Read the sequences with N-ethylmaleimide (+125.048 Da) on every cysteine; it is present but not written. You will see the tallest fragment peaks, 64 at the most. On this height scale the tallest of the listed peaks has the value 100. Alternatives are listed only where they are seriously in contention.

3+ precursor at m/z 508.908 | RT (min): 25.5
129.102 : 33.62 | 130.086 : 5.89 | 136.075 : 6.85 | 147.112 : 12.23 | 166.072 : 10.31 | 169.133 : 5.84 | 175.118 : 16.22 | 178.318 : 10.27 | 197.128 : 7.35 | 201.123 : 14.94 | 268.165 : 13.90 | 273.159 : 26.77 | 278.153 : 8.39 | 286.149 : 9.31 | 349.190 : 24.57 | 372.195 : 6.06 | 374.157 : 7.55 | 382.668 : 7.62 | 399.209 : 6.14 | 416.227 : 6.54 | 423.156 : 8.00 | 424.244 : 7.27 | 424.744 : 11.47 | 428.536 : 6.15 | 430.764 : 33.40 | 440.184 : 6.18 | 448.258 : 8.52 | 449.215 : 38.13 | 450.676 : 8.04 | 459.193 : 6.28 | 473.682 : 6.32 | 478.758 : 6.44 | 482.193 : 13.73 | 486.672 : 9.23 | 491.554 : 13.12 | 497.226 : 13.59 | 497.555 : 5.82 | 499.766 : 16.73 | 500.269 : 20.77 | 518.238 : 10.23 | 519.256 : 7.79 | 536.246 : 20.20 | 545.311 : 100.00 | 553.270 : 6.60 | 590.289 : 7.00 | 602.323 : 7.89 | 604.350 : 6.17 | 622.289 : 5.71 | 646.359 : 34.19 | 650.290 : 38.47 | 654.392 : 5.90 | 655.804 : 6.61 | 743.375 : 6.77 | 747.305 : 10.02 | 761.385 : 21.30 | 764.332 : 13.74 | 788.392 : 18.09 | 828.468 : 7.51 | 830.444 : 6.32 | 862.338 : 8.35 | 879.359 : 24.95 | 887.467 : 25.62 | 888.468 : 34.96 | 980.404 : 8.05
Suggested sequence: RQ(deam)YSNNDTPVAMK [99%]
Elemental formula: C63H101N19O23S | Theoretical neutral mass: 1523.7038 Da | Neutral mass: 1523.702 Da | Order taken from the database: R1-Q2
Annotated peaks:
y1-H2O	129.102
y1-NH3	130.086
Y immonium	136.075
y1	147.112
internal-PV-CO	169.133
internal-PV	197.128
internal-PVA	268.165
y5(2+)	273.159
y2	278.153
b2	286.149
y3	349.190
y7-H2O(2+)	372.195
b6-NH3(2+)	374.157
b6(2+)	382.668
internal-PVAM	399.209
b7(2+)	440.184
y4	448.258
b3	449.215
b8-NH3(2+)	482.193
b4-H2O	518.238
b4	536.246
y5	545.311
y6	646.359
b5	650.290
y7-H2O	743.375
b6-NH3	747.305
y7	761.385
b6	764.332
b7-NH3	862.338
b7	879.359
b8	980.404

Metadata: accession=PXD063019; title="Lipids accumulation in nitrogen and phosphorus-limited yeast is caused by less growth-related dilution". The study's record names Yarrowia lipolytica and Rhodotorula toruloides. The sample: strain: IFO0880; material: cells; method: label-free data-dependent acquisition, Orbitrap Fusion Lumos. The digesting enzyme was trypsin. Acquired with HCD fragmentation.